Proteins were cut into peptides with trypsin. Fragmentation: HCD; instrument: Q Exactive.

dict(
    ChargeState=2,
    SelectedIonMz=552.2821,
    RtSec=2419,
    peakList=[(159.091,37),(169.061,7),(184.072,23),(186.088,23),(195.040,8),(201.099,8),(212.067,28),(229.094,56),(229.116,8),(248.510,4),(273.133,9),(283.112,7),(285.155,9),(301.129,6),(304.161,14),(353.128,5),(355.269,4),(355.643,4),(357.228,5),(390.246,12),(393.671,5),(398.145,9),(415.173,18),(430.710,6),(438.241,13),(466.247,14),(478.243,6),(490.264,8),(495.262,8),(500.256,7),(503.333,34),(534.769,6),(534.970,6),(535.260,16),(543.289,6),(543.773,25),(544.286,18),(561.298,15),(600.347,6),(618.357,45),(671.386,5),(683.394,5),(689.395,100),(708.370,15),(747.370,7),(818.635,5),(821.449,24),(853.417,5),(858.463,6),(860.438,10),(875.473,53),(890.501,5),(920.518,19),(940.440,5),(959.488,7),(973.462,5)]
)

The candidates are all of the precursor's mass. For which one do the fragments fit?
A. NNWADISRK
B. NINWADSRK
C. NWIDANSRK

Candidate A. The b and y ion matches total 9 for A, 2 for B and 3 for C.

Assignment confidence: secure
Assignments:
Imm-W	159.091
a2+	201.099
b2-NH3+	212.067
b2+	229.094
internal-DI	229.116
internal-NW-CO	273.133
internal-NW	301.129
internal-ISR	357.228
y3+	390.246
b3-NH3+	398.145
b3+	415.173
y7++	438.241
y8++	495.262
y4+	503.333
parent-NH3++	543.773
y5-H2O+	600.347
y5+	618.357
y6-H2O+	671.386
y6+	689.395
y7+	875.473